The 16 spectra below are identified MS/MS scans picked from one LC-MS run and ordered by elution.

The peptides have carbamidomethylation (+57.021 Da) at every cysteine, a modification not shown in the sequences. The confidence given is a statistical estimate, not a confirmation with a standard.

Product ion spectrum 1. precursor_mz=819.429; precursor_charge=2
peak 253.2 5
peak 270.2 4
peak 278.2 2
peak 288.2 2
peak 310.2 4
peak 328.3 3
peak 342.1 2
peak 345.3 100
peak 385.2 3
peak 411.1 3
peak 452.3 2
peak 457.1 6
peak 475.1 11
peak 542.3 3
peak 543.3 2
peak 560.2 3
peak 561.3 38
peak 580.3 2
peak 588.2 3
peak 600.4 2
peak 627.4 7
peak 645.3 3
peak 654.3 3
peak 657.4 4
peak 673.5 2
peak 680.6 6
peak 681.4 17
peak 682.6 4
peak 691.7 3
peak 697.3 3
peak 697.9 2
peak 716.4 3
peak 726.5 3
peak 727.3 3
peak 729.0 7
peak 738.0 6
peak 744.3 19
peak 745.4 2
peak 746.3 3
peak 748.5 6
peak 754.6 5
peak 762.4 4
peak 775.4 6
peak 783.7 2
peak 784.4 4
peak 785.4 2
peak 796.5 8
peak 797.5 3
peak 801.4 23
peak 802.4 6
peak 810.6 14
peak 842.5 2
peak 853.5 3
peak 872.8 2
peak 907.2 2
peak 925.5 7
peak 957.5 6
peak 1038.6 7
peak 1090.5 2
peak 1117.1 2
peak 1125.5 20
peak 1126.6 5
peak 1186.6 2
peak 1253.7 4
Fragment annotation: 385.2 b4; 452.3 y3; 580.3 y4; 600.4 b6; 627.4 y10^2+; 681.4 y5; 682.6 y5 M+1; 748.5 y12^2+; 796.5 y6; 797.5 y6 M+1; 810.6 p-H2O^2+; 842.5 b8; 925.5 y7; 957.5 b9; 1038.6 y8; 1125.5 y9; 1126.6 y9 M+1; 1186.6 b11; 1253.7 y10
Ranking:
#1 AALEKSLEDTKNRY: near certain, 99%
Calculated mass: 1636.8420 Da

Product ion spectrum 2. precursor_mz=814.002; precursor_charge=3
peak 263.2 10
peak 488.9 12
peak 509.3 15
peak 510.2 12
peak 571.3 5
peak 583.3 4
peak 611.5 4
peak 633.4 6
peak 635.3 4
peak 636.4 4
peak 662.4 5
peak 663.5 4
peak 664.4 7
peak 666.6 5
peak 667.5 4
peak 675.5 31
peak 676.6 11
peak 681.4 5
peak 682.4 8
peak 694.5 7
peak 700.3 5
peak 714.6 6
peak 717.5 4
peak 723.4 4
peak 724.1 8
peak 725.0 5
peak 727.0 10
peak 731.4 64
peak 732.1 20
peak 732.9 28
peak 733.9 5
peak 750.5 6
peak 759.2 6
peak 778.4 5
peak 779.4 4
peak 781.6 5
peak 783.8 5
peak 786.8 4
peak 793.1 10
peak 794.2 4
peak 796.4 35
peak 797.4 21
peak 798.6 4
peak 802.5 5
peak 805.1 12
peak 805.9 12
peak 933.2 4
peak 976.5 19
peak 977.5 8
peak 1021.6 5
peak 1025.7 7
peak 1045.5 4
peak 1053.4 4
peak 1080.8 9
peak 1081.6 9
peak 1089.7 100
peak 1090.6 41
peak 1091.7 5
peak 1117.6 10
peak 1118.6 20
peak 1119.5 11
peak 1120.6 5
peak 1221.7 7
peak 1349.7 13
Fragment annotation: 263.2 y2; 488.9 y8^2+; 611.5 b10^2+; 662.4 y5; 675.5 b11^2+; 694.5 y12^2+; 727.0 b18^3+; 732.9 b12^2+; 781.6 b13^2+; 976.5 y8; 977.5 y8 M+1; 1025.7 b17^2+; 1053.4 b8; 1089.7 b18^2+; 1221.7 b10
Ranking:
#1 ISDNRCM[+15.9949]CPAENPGCRDQPF: very likely, 90%
Calculated mass: 2438.9824 Da

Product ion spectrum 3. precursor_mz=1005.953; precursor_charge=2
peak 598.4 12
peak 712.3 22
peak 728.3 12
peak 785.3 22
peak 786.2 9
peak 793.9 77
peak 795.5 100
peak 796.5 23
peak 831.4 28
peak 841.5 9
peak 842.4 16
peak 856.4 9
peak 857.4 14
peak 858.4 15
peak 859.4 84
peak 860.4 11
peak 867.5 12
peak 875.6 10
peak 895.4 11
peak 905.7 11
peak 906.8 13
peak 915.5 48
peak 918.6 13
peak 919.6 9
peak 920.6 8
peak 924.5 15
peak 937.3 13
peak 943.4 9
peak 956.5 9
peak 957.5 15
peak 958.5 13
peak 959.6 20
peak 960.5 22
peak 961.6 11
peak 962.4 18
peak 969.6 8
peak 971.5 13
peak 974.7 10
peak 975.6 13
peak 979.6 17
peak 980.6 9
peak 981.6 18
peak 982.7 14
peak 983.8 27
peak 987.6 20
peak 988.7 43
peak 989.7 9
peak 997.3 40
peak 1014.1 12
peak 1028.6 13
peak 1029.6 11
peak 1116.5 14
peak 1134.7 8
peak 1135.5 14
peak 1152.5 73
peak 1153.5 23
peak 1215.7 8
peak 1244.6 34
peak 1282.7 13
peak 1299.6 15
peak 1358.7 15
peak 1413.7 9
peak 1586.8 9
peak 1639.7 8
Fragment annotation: 598.4 b5; 712.3 b6; 793.9 b13^2+; 831.4 a7; 841.5 b7-H2O; 842.4 b7-NH3; 859.4 b7; 860.4 b7 M+1; 895.4 y7; 915.5 b15^2+; 956.5 b8; 997.3 p-H2O^2+; 1116.5 b9; 1135.5 y9-NH3; 1152.5 y9; 1153.5 y9 M+1; 1244.6 b10; 1299.6 y10; 1358.7 b11; 1413.7 y11; 1586.8 b13; 1639.7 y13
Ranking:
#1 NRTPENFPCKNLDENY: near certain, 99%
Calculated mass: 2009.8901 Da

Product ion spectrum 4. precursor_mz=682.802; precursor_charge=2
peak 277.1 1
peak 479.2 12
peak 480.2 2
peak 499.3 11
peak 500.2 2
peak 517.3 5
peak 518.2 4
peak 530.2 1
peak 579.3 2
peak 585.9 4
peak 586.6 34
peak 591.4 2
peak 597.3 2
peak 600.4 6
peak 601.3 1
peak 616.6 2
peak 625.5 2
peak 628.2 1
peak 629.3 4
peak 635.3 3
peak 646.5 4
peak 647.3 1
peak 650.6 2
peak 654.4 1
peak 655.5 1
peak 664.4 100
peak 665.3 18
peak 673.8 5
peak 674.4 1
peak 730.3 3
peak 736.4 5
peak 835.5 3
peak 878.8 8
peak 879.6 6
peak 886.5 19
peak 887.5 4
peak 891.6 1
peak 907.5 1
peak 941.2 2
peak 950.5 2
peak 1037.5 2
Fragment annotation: 479.2 y4; 480.2 y4 M+1; 600.4 b11^2+; 629.3 b6; 635.3 y5; 673.8 p-H2O^2+; 730.3 b7; 736.4 y6; 835.5 y7; 886.5 b8; 887.5 b8 M+1; 950.5 y8
Ranking:
#1 DPDSN[+0.9840]VTRPSEF: near certain, 99%
Calculated mass: 1363.5892 Da

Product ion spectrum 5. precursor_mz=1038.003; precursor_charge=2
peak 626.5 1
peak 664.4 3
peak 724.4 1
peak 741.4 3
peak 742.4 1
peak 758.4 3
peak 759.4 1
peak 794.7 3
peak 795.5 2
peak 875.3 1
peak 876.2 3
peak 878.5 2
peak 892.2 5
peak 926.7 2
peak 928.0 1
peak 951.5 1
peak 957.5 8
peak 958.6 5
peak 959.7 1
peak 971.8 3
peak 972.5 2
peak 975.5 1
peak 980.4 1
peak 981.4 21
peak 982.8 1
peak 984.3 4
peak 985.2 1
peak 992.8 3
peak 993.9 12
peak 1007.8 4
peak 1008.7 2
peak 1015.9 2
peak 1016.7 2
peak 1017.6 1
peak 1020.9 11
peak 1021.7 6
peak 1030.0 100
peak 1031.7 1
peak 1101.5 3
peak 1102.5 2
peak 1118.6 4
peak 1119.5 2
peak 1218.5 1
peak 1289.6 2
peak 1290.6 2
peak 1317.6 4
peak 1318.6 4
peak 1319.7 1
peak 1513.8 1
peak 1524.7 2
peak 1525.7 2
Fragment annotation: 741.4 y6-NH3; 742.4 y6-NH3 M+1; 758.4 y6; 759.4 y6 M+1; 957.5 b10; 958.6 b10 M+1; 1101.5 y9-NH3; 1102.5 y9-NH3 M+1; 1118.6 y9; 1119.5 y9 M+1; 1218.5 b12; 1289.6 a13; 1317.6 b13; 1513.8 b15
Ranking:
#1 VGQGGARMAETCVPVLRCN: very likely, 90%
Calculated mass: 2073.9870 Da

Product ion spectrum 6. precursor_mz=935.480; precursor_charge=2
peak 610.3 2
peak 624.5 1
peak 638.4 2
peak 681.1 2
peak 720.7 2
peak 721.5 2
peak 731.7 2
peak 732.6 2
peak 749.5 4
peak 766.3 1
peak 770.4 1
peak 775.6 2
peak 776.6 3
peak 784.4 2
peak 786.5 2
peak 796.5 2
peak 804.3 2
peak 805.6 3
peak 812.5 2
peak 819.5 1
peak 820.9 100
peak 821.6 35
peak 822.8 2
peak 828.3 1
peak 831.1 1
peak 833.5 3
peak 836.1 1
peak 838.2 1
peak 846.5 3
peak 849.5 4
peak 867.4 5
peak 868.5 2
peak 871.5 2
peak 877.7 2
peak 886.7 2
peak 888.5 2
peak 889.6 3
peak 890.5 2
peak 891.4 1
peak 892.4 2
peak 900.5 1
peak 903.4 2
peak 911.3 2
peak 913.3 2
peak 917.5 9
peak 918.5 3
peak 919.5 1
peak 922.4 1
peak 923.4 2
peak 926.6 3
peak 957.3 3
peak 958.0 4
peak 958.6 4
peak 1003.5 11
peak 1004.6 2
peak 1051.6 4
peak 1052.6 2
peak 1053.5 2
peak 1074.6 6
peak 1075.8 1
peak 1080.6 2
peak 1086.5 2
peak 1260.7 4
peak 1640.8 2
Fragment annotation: 796.5 b8; 820.9 y16^2+; 846.5 b17^2+; 867.4 b9; 868.5 b9 M+1; 888.5 y8-H2O; 889.6 y8-NH3; 890.5 y8-NH3 M+1; 926.6 p-H2O^2+; 1003.5 y9; 1074.6 y10; 1075.8 y10 M+1; 1260.7 y12; 1640.8 y16
Ranking:
#1 TQPPSVSVAPGQTARITC: very likely, 90%
Calculated mass: 1868.9414 Da

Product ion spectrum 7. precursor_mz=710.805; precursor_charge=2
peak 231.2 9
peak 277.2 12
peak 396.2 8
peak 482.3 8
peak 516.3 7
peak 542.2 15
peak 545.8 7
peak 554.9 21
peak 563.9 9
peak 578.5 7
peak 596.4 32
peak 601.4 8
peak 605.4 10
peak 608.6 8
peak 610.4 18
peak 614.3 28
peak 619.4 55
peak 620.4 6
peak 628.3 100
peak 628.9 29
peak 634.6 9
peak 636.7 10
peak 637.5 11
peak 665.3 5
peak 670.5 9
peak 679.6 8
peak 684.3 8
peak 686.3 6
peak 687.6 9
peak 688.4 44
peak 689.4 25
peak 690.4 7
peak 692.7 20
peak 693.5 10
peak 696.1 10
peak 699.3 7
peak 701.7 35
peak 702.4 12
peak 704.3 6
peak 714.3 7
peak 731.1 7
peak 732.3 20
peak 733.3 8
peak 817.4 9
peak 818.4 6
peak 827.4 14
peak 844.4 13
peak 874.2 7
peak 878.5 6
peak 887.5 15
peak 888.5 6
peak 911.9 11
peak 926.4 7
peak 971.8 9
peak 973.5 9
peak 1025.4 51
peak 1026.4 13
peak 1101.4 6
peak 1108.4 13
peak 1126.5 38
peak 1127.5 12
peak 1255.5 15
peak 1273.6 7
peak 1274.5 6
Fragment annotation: 277.2 y2-H2O; 396.2 y3; 563.9 b10^2+; 610.4 y5; 619.4 b11-H2O^2+; 628.3 b11^2+ or y11-H2O^2+; 637.5 y11^2+; 686.3 a6; 701.7 p-H2O^2+; 714.3 b6; 827.4 y7-NH3; 844.4 y7; 926.4 b8; 973.5 y8; 1025.4 b9; 1026.4 b9 M+1; 1101.4 y9; 1108.4 b10-H2O; 1126.5 b10; 1127.5 b10 M+1; 1255.5 b11; 1273.6 y11; 1274.5 y11 M+1
Ranking:
#1 FGDQEHPN[+0.9840]VTEF: near certain, 98%
Calculated mass: 1419.5943 Da

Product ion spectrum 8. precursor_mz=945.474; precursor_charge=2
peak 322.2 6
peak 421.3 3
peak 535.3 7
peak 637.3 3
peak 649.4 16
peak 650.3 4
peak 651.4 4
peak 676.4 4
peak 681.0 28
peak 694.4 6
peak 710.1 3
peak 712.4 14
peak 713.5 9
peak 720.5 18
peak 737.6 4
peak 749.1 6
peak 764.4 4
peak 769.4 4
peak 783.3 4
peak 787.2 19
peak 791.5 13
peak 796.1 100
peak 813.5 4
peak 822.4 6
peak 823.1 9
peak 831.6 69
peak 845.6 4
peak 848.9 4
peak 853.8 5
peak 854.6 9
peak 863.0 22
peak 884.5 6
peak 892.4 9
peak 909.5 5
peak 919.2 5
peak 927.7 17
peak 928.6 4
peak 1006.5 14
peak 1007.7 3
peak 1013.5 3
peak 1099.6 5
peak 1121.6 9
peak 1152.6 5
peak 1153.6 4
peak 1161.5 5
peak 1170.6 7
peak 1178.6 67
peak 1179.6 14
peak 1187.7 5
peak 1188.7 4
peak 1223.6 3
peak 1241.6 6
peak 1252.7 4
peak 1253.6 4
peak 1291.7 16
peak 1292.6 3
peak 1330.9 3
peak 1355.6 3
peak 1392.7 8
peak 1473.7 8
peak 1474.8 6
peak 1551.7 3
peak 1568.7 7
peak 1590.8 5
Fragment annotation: 322.2 y2; 421.3 y3; 535.3 y4; 649.4 y5; 650.3 y5 M+1; 694.4 b7-H2O; 712.4 b7; 720.5 y6; 769.4 b8; 791.5 y7; 796.1 y15^2+; 831.6 y16^2+; 863.0 b17^2+; 884.5 b9; 892.4 y8; 1006.5 y9; 1007.7 y9 M+1; 1099.6 b11; 1121.6 y10; 1152.6 b12-H2O; 1161.5 y11-NH3; 1170.6 b12; 1178.6 y11; 1179.6 y11 M+1; 1223.6 b13-H2O; 1241.6 b13; 1291.7 y12; 1292.6 y12 M+1; 1355.6 b14; 1392.7 y13; 1551.7 b16-NH3; 1568.7 b16; 1590.8 y15
Ranking:
#1 VEAPTTLGDNTAANNVRF: near certain, 99%
Calculated mass: 1888.9279 Da

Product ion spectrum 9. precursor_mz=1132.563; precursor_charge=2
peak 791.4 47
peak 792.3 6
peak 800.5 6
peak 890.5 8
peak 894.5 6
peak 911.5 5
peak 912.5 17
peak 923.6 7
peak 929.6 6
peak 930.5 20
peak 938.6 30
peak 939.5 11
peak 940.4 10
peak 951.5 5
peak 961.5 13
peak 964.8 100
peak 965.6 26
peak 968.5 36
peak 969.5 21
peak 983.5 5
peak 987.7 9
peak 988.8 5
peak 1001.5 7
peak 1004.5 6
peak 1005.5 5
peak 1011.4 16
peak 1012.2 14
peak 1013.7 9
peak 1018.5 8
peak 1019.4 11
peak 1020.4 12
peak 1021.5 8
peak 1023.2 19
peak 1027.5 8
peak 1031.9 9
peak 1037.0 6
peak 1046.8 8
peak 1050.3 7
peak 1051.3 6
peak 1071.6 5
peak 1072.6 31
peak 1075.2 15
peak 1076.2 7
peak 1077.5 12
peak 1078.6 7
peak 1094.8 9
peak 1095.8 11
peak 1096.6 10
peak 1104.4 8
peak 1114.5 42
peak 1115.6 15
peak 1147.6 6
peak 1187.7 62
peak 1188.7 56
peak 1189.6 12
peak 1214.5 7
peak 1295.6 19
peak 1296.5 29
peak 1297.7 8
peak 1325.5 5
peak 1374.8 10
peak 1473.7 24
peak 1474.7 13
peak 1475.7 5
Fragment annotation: 791.4 y7; 792.3 y7 M+1; 923.6 y18^2+; 929.6 b9-H2O; 930.5 b9-NH3; 961.5 y9; 1004.5 b10; 1013.7 b20^2+; 1075.2 y21^2+; 1147.6 y11; 1374.8 y14 or b14; 1473.7 b15; 1474.7 b15 M+1
Ranking:
#1 N[+0.9840]SSEQSQKGGLSVAVPGEIRGY: very likely, 85%
#2 NSSEQSQ[+0.9840]KGGLSVAVPGEIRGY: long shot, 5%
#3 NSSEQ[+0.9840]SQKGGLSVAVPGEIRGY: long shot, 5%
The peaks do not settle the modification site.
Calculated mass: 2263.1081 Da

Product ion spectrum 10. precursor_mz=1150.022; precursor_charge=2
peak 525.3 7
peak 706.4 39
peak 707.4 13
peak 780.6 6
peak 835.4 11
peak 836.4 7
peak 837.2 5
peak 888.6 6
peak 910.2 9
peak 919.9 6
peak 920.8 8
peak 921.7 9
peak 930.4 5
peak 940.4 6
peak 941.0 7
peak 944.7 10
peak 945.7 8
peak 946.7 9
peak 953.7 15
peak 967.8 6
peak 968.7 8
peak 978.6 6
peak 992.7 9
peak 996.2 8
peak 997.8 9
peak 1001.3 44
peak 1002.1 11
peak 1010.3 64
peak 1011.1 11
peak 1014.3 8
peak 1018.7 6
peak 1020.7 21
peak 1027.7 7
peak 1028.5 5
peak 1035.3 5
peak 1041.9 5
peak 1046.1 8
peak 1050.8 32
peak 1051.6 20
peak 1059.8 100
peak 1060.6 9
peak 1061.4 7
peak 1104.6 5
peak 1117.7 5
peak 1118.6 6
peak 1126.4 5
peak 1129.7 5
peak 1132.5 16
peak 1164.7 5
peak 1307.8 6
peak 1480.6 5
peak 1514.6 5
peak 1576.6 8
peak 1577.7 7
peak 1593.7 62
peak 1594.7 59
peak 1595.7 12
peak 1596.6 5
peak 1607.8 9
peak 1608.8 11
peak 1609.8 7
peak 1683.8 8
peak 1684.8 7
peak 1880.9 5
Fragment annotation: 706.4 y6; 707.4 y6 M+1; 888.6 b8; 910.2 b15^2+; 930.4 y8-H2O; 940.4 y16^2+; 953.7 b16^2+; 1010.3 b17^2+; 1020.7 y17^2+; 1035.3 b9; 1059.8 b18^2+; 1104.6 y9; 1480.6 b12; 1576.6 b13-NH3; 1577.7 b13-NH3 M+1; 1593.7 b13; 1594.7 b13 M+1; 1683.8 y14; 1684.8 y14 M+1
Ranking:
#1 CVCPVSNAM[+15.9949]CRELPQSIVY: near certain, 99%
Calculated mass: 2298.0265 Da

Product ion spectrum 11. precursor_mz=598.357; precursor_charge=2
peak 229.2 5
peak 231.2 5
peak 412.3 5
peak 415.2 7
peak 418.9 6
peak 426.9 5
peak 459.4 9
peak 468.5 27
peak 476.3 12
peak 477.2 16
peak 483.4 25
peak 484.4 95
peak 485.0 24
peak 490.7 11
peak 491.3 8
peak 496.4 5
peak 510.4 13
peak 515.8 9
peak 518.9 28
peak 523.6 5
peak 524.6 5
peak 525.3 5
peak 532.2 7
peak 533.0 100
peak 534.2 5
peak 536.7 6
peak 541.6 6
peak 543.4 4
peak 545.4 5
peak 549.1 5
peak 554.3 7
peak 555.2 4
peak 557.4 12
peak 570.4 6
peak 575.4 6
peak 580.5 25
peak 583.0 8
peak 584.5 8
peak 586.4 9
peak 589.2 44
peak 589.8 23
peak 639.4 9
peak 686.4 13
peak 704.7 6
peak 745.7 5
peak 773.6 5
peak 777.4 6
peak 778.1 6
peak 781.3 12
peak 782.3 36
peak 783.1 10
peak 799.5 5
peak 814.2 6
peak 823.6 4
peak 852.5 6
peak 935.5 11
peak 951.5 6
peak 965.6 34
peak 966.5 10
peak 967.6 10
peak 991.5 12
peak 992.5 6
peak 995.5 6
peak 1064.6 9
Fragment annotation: 229.2 b2; 231.2 y2; 483.4 y4-NH3 or b9^2+; 484.4 y9^2+; 510.4 b5; 533.0 b10^2+ or y10-H2O^2+; 557.4 y5; 589.2 p-H2O^2+; 639.4 b6; 686.4 y6; 799.5 y7; 852.5 b8; 965.6 b9; 966.5 b9 M+1; 967.6 y9; 1064.6 b10
Ranking:
#1 IDPALEGRIVL: near certain, 99%
Calculated mass: 1194.6972 Da

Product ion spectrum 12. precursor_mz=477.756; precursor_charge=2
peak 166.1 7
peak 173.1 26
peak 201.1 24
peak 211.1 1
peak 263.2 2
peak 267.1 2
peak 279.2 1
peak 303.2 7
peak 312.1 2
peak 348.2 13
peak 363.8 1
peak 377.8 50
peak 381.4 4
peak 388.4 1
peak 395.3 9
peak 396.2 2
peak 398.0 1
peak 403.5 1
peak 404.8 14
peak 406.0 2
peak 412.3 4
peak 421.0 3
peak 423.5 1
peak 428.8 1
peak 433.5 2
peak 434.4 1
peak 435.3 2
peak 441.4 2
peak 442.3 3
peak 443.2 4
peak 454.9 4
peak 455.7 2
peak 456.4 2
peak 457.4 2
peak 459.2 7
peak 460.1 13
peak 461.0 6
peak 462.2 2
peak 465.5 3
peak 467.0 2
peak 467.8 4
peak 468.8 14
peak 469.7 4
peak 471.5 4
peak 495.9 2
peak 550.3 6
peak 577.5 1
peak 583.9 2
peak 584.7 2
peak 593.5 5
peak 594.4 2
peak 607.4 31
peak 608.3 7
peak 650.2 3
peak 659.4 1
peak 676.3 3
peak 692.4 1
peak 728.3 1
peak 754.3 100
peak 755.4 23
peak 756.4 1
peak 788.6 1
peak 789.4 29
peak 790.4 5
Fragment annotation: 166.1 y1; 173.1 a2; 201.1 b2; 348.2 b3; 377.8 y6^2+; 395.3 b7^2+; 435.3 y3; 468.8 p-H2O^2+; 550.3 y4; 607.4 y5; 608.3 y5 M+1; 676.3 b6; 754.3 y6; 755.4 y6 M+1; 789.4 b7; 790.4 b7 M+1
Ranking:
#1 SLFGDRIF: near certain, 99%
Calculated mass: 953.4971 Da

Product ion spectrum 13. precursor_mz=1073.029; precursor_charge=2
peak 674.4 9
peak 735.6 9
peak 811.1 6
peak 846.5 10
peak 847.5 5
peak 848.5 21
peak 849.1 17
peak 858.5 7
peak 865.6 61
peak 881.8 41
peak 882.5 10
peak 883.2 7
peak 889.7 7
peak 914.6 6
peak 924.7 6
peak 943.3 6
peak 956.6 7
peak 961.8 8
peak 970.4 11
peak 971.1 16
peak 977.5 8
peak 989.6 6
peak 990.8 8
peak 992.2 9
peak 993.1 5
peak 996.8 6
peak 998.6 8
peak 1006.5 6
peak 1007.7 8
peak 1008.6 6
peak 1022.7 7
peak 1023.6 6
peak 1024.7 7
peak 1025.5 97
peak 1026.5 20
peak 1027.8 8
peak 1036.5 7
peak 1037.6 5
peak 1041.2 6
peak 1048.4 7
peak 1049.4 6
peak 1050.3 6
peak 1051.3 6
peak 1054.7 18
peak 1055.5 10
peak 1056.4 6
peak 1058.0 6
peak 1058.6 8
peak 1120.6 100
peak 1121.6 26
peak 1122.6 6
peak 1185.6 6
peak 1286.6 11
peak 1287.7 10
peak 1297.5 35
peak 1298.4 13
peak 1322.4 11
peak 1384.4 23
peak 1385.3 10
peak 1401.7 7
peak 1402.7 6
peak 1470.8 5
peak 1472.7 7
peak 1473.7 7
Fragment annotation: 674.4 y5; 846.5 y7; 847.5 y7 M+1; 849.1 y15-H2O^2+; 858.5 b8; 1054.7 b10-H2O or y9-H2O; 1185.6 y10; 1286.6 y11; 1287.7 y11 M+1; 1401.7 y12; 1402.7 y12 M+1; 1470.8 b14; 1472.7 y13; 1473.7 y13 M+1
Ranking:
#1 SKDVELADTLPEGDREALW via the M+1 peak: very likely, 90%
Calculated mass: 2143.0433 Da

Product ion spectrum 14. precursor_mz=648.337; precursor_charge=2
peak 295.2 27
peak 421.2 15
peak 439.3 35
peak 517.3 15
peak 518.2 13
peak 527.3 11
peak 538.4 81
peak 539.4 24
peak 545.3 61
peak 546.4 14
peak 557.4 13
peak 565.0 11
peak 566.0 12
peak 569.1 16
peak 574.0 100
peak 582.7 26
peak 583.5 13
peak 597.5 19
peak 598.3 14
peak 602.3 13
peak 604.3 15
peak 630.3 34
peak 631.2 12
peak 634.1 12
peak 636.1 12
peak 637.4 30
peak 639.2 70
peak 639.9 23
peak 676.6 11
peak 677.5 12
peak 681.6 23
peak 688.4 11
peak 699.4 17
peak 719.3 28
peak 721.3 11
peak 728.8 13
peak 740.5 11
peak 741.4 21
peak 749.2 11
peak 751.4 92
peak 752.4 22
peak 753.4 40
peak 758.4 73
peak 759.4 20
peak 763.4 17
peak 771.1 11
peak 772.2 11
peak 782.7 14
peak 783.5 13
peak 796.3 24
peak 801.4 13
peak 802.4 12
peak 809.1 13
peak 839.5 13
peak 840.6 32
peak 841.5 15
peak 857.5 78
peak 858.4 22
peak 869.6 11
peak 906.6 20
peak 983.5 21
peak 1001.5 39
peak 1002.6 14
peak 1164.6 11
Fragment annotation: 295.2 y2; 421.2 y4-H2O; 439.3 y4; 517.3 a5; 527.3 b5-H2O; 538.4 y5; 539.4 y5 M+1; 545.3 b5; 546.4 b5 M+1; 637.4 y6; 639.2 p-H2O^2+; 740.5 b7-H2O; 741.4 b7-NH3; 751.4 y7; 752.4 y7 M+1; 758.4 b7; 759.4 b7 M+1; 839.5 b8-H2O; 857.5 b8; 858.4 b8 M+1; 983.5 b10-H2O; 1001.5 b10; 1002.6 b10 M+1; 1164.6 b11
Ranking:
#1 LATCVNVVGSYL: near certain, 99%
Calculated mass: 1294.6591 Da

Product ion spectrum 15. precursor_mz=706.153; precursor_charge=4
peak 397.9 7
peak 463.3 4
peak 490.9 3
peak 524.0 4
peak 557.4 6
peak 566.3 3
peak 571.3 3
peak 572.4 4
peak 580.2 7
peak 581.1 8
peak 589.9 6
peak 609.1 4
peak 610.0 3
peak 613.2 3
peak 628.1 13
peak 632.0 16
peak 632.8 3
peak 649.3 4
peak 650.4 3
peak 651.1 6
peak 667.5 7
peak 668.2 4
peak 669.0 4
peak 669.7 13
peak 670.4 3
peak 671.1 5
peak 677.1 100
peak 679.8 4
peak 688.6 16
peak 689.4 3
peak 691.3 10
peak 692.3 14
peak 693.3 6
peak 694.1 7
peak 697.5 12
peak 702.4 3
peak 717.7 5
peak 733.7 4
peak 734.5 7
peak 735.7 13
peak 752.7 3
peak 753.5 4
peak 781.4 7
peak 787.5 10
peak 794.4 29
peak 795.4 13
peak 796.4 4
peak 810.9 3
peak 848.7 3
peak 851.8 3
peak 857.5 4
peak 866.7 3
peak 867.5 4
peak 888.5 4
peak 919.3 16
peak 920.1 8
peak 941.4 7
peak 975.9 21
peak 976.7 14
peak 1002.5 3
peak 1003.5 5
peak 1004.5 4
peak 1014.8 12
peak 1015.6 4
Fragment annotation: 463.3 y4; 628.1 b17^3+ or y11^2+; 677.1 y12^2+; 697.5 y6; 735.7 b13^2+; 794.4 y7; 795.4 y7 M+1; 1014.8 b18^2+
Ranking:
#1 RLPPLRKGEVLPLPEANFPSFPLPH: near certain, 99%
Calculated mass: 2820.5803 Da

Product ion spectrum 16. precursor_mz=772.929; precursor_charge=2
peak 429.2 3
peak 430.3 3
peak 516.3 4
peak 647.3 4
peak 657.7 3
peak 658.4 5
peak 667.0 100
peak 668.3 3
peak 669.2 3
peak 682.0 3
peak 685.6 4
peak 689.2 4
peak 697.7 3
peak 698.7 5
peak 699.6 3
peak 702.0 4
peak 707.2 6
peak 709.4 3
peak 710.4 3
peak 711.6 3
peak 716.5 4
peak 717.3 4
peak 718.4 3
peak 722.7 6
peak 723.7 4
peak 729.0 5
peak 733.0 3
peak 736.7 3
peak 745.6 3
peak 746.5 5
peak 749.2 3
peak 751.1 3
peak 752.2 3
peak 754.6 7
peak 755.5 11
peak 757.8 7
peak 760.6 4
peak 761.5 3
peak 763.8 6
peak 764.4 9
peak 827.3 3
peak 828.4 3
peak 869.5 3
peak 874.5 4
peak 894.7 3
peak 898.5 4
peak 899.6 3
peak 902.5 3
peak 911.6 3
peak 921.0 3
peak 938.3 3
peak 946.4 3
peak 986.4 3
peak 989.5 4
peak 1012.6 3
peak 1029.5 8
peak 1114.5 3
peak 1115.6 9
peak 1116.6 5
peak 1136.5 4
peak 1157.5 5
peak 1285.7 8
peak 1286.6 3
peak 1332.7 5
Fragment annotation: 516.3 y4; 647.3 y5; 667.0 y11^2+; 874.5 y7; 898.5 b8; 899.6 b8 M+1; 989.5 y8; 1012.6 b9-NH3; 1029.5 b9; 1136.5 y9; 1157.5 b10; 1285.7 b11; 1286.6 b11 M+1; 1332.7 y11
Ranking:
#1 VLPVFDNLMQQKL: near certain, 99%
Calculated mass: 1543.8432 Da

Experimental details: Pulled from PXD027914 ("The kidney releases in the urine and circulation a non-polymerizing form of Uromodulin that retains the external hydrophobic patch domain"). The sample material stems from Homo sapiens. Experimental condition: method: Orbitrap Fusion Lumos, chymotrypsin digest, CID. Proteins were subjected to digestion with chymotrypsin. Fragmentation type: CID. Low-resolution MS/MS; allow 0.5 m/z on fragment masses.